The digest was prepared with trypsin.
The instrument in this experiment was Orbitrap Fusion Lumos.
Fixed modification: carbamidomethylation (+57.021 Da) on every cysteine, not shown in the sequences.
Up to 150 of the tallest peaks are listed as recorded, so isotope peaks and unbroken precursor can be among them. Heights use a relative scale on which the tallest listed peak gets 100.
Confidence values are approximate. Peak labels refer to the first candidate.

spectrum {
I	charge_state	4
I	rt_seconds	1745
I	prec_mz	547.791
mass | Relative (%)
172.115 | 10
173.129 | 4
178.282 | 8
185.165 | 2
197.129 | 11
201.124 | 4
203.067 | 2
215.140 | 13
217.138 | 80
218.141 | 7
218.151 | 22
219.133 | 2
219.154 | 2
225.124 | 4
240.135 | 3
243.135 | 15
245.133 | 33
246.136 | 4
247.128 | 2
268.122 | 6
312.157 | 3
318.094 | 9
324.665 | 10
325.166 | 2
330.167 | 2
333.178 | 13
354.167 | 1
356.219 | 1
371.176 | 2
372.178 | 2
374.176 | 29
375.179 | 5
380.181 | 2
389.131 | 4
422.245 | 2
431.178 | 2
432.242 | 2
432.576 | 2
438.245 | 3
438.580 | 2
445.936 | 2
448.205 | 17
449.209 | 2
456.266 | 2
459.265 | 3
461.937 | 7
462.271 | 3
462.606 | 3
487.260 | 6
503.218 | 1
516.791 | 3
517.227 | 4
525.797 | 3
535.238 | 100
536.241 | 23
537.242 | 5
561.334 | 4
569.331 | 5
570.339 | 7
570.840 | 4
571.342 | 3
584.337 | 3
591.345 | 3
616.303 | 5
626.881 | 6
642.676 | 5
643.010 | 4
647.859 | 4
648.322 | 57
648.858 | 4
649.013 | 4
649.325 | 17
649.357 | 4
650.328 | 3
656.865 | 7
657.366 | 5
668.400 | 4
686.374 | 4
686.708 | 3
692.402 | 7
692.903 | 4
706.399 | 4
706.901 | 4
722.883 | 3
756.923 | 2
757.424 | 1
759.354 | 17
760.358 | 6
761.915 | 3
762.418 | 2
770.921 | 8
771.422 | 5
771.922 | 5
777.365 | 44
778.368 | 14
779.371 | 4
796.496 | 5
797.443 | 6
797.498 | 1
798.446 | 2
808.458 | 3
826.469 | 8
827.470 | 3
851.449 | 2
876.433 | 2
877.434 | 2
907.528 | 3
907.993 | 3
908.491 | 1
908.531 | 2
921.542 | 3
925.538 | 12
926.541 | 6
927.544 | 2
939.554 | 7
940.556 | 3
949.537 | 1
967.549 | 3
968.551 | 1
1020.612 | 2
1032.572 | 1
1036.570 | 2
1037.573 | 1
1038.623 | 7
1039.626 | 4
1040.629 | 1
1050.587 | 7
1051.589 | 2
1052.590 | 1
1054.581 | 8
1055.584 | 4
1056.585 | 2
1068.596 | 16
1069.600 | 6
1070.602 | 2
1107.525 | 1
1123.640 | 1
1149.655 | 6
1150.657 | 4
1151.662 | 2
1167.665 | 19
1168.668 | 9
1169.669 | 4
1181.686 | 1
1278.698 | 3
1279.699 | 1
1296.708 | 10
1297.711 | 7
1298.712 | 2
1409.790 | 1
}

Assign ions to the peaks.
218.15 y2 +AK; 333.18 y3 +D; 448.21 y4 +D; 535.24 y5 +S; 268.12 y5²⁺; 648.32 y6 +I; 324.67 y6²⁺; 777.37 y7 +E; 876.43 y8 +V; 722.88 y13²⁺; 851.45 y15²⁺ +EK; 907.99 y16²⁺ +I; 686.37 y18³⁺ +IE; 245.13 b2 +MI; 374.18 b3 +E; 487.26 b4 +I; 616.30 b5 +E; 656.87 b11²⁺; 438.25 b11³⁺; 706.40 b12²⁺ +V; 770.92 b13²⁺ +E; 201.12 y2-NH3; 431.18 y4-NH3; 517.23 y5-H2O; 759.35 y7-H2O; 380.18 y7-H2O²⁺; 647.86 b11-H2O²⁺; 761.92 b13-H2O²⁺; 217.14 a2; 459.27 a4; 203.07 int SD; 215.14 int IE-CO; 225.12 int IE-H2O; 243.14 int IE; 312.16 int ETV-H2O; 318.09 int SDD; 330.17 int ETV; 354.17 int EIE-H2O; 356.22 int IEI; 372.18 int EIE; 389.13 int SDDA; 569.33 int PKIET; 668.40 int PKIETV; 218.14 a2 isotope; 219.15 y2 isotope; 246.14 b2 isotope; 325.17 y6²⁺ isotope; 375.18 b3 isotope; 438.58 b11³⁺ isotope; 449.21 y4 isotope; 536.24 y5 isotope; 537.24 y5 2nd isotope; 649.33 y6 isotope; 650.33 y6 2nd isotope; 657.37 b11²⁺ isotope; 686.71 y18³⁺ isotope; 706.90 b12²⁺ isotope; 760.36 y7-H2O isotope; 762.42 b13-H2O²⁺ isotope; 771.42 b13²⁺ isotope; 771.92 b13²⁺ 2nd isotope; 778.37 y7 isotope; 779.37 y7 2nd isotope; 877.43 y8 isotope; 908.49 y16²⁺ isotope

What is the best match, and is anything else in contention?
MIEIEKPKIETVEISDDAK
Estimated confidence: 99%
Also possible: -

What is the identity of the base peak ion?
The identity of the m/z 535.238 peak is y5: the last 5 residues (SDDAK), charge 1+.

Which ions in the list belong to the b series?
b2, b3, b4, b5, b11, b12 and b13.

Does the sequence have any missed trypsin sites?
Missed cleavages: 1; C-terminal to K8.

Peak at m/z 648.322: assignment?
The peak at m/z 648.322 comes from y6, that is, the last 6 residues (ISDDAK), charge 1+.